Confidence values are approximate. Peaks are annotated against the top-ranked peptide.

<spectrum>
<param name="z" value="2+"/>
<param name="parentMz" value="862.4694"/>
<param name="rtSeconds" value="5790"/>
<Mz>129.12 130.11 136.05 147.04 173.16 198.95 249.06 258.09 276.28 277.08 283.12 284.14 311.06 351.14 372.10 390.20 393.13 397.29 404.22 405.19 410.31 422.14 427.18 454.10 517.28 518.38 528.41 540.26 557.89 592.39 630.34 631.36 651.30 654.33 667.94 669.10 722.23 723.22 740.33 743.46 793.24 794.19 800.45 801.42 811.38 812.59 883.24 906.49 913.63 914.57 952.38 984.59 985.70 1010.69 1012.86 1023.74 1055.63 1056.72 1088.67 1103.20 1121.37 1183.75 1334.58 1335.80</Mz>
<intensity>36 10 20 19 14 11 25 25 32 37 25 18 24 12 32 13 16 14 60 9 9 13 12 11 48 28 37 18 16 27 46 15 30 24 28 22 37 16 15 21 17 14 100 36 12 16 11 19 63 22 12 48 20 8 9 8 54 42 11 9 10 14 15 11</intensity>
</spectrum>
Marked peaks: y1-H2O = 129.12 | y1 = 147.04 | a2 = 249.06 | y2-H2O = 258.09 | y2 = 276.28 | b2 = 277.08 | b3-H2O = 372.10 | b3 = 390.20 | y3 = 404.22 | y3+i = 405.19 | y4 = 517.28 | y10²⁺ = 528.41 | y11²⁺ = 592.39 | y5 = 630.34 | y5+i = 631.36 | y12²⁺ = 667.94 | b6-H2O = 722.23 | b6 = 740.33 | y6 = 743.46 | b7-H2O = 793.24 | y7 = 800.45 | y7+i = 801.42 | b7 = 811.38 | y8 = 913.63 | y8+i = 914.57 | y9 = 984.59 | y9+i = 985.70 | y10 = 1055.63 | y10+i = 1056.72 | y11 = 1183.75 | y12 = 1334.58
Best match: EFLC(+47.98)QAALGLILKEK 0.90
PTMs: trioxidation on C4
Molecular formula: C77H130N18O24S
Mass error: +1.0 ppm
Explained intensity: 67%
Protein match: Methylcrotonoyl-CoA carboxylase subunit alpha, mitochondrial (mccc1.S, Q6GMB7)
Protein's organism: Xenopus laevis

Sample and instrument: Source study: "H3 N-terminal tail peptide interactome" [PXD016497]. Sample: Xenopus laevis. Sample conditions: material: egg extract; extract: biotinylated H3.3 N-terminal tail peptide pull-down, streptavidin beads. Protease used: trypsin. Instrument: Orbitrap Fusion, HCD. The fragment scans are low resolution (about ±0.5 m/z).